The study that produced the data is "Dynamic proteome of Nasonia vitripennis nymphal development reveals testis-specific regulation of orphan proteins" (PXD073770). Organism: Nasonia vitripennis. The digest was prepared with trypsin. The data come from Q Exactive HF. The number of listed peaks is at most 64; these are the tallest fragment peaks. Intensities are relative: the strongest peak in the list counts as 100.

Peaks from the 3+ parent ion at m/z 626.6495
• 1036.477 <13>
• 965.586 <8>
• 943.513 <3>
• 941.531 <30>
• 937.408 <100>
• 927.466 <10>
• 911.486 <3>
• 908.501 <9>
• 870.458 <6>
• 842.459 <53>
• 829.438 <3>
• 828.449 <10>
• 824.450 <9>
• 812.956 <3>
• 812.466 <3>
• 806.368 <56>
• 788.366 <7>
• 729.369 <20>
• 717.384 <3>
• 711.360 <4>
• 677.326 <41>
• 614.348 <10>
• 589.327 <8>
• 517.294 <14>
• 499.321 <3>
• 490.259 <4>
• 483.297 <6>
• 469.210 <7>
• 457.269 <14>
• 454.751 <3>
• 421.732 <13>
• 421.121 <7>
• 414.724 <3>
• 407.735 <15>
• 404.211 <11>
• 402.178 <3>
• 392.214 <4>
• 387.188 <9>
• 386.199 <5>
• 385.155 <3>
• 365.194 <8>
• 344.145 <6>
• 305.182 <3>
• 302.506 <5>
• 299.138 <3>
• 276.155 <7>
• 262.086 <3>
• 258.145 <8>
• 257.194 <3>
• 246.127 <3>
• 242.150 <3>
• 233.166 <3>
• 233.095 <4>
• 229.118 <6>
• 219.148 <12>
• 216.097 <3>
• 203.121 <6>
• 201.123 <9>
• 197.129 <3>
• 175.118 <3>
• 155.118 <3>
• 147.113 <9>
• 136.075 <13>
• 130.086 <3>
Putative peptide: KKEIDDLVMEC[+57.0215]LQEK
Confidence: 99%
Modifications: carbamidomethylation on C11
Chemical formula: C79H136N20O28S2
Calculated mass: 1876.9274 Da
Explained intensity: 72%
Protein's organism: Nasonia vitripennis
Order not fixed by the main ion series: E3-I4
Interpreted peaks: {"937.408": "y7", "806.368": "y6", "842.459": "b7", "677.326": "y5", "941.531": "b8", "729.369": "b6", "517.294": "y4", "1036.477": "y8", "421.732": "b7++", "404.211": "y3", "614.348": "b5", "147.113": "y1", "387.188": "y3-NH3", "201.123": "int ID-CO", "824.450": "b7-H2O", "365.194": "b6++", "258.145": "y2-H2O", "469.210": "y7++", "788.366": "y6-H2O", "421.121": "int MEC[+57.0215]", "276.155": "y2", "229.118": "int ID", "344.145": "int IDD", "386.199": "y3-H2O", "711.360": "b6-H2O", "402.178": "int C[+57.0215]LQ", "242.150": "int LQ", "499.321": "b4", "257.194": "b2", "130.086": "y1-NH3"}